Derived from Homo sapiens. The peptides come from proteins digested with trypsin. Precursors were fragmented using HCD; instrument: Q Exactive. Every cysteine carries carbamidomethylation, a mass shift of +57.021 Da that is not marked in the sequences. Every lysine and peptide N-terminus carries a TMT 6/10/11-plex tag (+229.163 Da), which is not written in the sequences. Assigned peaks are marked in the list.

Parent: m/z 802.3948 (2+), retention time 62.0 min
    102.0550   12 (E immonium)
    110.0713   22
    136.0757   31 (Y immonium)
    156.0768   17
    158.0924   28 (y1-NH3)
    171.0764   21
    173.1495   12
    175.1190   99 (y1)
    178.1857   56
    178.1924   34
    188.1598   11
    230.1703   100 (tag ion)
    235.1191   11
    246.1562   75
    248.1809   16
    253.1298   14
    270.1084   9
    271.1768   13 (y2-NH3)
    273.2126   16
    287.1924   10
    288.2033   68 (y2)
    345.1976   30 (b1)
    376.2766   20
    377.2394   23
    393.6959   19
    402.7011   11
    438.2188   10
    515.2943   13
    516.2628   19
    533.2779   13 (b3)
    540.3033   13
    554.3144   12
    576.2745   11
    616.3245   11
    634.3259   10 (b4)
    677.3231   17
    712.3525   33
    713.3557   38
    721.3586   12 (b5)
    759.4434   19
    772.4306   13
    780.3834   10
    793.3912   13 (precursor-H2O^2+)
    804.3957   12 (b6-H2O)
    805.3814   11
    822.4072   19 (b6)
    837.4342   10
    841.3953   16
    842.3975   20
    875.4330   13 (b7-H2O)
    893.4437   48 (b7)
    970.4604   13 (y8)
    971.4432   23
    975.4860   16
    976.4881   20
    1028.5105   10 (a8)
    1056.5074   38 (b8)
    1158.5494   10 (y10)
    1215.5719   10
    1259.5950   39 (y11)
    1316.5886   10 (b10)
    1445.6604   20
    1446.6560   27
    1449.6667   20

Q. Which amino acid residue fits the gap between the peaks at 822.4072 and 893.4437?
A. The difference is 71.0365, which corresponds to alanine (A), residue mass 71.0371.

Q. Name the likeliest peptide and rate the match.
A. DTSTSTAYMELR (confidence 99%)

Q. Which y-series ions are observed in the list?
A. y1, y2, y8, y10 and y11.

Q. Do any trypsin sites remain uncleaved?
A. No site was missed.

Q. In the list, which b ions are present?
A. b1, b3, b4, b5, b6, b7, b8 and b10.